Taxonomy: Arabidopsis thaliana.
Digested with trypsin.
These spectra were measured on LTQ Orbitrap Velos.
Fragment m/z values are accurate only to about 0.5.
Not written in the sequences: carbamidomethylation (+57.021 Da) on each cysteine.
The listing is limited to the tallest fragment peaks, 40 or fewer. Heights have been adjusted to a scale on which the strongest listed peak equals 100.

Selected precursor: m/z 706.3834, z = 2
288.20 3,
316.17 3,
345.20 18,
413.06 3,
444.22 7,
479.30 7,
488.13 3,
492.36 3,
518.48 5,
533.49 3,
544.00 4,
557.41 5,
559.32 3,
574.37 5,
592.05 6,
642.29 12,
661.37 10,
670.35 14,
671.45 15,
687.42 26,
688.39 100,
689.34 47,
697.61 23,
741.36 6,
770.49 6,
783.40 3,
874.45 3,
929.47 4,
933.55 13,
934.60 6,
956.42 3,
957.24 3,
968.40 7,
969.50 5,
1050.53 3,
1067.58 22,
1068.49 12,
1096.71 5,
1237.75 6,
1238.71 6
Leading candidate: [Formyl]-SSLYYVNLVGIR
Confidence in the match: likely, 65%
Other contenders: S[Formyl]SLYYVNLVGIR, unlikely, 10%; SS[Formyl]LYYVNLVGIR, unlikely, 10%
Localization is not certain.
Neutral mass: 1410.752 Da
Fragment ions, taking the likeliest candidate:
697.61 prec-H2O(2+)
1067.58 b9
345.20 y3
671.45 y6
933.55 y8
1068.49 b9+i
642.29 b5
479.30 b4
444.22 y4
968.40 b8
934.60 y8+i
741.36 b6
1237.75 b11
770.49 y7
1096.71 y9
557.41 y5
316.17 b3
1050.53 b9-NH3